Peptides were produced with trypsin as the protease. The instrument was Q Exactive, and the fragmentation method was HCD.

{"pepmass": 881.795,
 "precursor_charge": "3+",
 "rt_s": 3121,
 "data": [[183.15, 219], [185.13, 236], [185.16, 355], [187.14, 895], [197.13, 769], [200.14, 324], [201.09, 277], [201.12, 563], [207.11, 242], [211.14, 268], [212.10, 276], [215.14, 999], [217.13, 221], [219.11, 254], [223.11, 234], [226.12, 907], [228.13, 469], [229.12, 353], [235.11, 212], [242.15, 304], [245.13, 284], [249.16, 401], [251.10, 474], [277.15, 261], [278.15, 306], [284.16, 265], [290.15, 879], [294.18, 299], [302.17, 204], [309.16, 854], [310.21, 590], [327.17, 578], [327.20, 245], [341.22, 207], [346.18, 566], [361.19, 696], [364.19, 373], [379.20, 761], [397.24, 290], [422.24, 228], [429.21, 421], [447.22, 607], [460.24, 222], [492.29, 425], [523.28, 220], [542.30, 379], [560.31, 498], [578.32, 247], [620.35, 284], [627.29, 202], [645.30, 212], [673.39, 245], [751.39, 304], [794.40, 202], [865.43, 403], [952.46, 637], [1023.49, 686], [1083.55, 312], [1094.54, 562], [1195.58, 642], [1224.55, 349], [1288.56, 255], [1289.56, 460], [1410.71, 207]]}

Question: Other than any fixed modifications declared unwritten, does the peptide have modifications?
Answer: Modifications to report: none.

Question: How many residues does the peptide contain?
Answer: Length: 24 residues.

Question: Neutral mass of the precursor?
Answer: 2642.363 Da, i.e. (m/z − 1.00728) × 3.

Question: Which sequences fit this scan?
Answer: ITISYIGFNPQTLTAASNMQITMK
Conf.: high, 99%
Next best: none

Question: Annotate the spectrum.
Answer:
278.15 → y2
379.20 → y3
492.29 → y4
620.35 → y5
751.39 → y6
865.43 → y7
952.46 → y8
1023.49 → y9
1094.54 → y10
1195.58 → y11
215.14 → b2
578.32 → b5
361.19 → y3-H2O
197.13 → b2-H2O
310.21 → b3-H2O
397.24 → b4-H2O
560.31 → b5-H2O
673.39 → b6-H2O
187.14 → a2
284.16 → internal TIS-H2O
302.17 → internal TIS
309.16 → internal PQT-H2O
327.17 → internal PQT
346.18 → internal ISY-H2O
364.19 → internal ISY